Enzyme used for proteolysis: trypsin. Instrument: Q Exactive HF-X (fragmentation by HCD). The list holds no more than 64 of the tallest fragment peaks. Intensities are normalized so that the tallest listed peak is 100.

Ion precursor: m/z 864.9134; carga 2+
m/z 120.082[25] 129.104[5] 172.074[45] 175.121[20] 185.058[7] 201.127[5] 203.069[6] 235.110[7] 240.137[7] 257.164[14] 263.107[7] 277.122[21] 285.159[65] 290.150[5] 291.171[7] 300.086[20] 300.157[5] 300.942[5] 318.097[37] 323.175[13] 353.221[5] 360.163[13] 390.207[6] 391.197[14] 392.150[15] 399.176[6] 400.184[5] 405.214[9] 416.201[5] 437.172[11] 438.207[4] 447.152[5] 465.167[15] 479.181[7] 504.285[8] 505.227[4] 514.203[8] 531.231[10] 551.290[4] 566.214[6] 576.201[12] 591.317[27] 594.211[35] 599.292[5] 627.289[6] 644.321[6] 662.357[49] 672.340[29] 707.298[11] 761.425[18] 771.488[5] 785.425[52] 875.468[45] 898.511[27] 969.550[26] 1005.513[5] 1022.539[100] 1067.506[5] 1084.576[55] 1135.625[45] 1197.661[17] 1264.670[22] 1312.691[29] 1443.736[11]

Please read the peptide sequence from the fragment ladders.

From precursor m/z 864.9134 and charge 2+, the neutral mass comes to 1727.812 Da.

With water plus a proton (19.018) as the starting point, the y ladder from the C-terminus reads:
y1 175.121: +156.103 = R
y2 290.150: +115.029 = D
y3 391.197: +101.047 = T
y4 504.285: +113.088 = L/I
y5 591.317: +87.032 = S
y6 662.357: +71.040 = A
y7 761.425: +99.068 = V
y8 875.468: +114.043 = N
y9 1022.539: +147.071 = F
y10 1135.625: +113.086 = L/I
y11 1264.670: +129.045 = E
Step from the final y ion to the whole peptide (MH+): 464.15 = unidentified residues

b ions in order from the N-terminus, measured from a proton (1.007):
b2 203.069: +202.062 = maybe A + M, or C + V, or D + S; order not shown
b3 318.097: +115.028 = D
b4 465.167: +147.070 = F
b5 594.211: +129.044 = E
b6 707.298: +113.087 = L/I

Combined: [202.062]DFELFNVASLTDR. These steps give only the mass of each gap. L stands for leucine or isoleucine, which have the same mass.

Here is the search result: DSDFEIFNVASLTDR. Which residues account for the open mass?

202.062: DS, 202.059 by calculation
Calculated mass 1727.800 Da; observed 1727.812 Da.

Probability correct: 90%
Fragment ions: y(9) at 1022.54; NVA internal at 285.16; y(6) at 662.36; y(8) at 875.47; y(10) at 1135.63; b(3) at 318.10; b(5) at 594.21; y(5) at 591.32; Imm-F at 120.08; y(11) at 1264.67; FE internal at 277.12; y(1) at 175.12; b(3)-H2O at 300.09; y(7) at 761.43; b(4) at 465.17; DFE internal at 392.15; y(3) at 391.20; b(5)-H2O at 576.20; a(4) at 437.17; b(6) at 707.30; y(4) at 504.29; b(2)-H2O at 185.06; DF-CO internal at 235.11; DF internal at 263.11; SDFE internal at 479.18; a(5) at 566.21; b(2) at 203.07; FEI internal at 390.21; y(2) at 290.15; y(9)-NH3 at 1005.51; b(4)-H2O at 447.15; SL internal at 201.13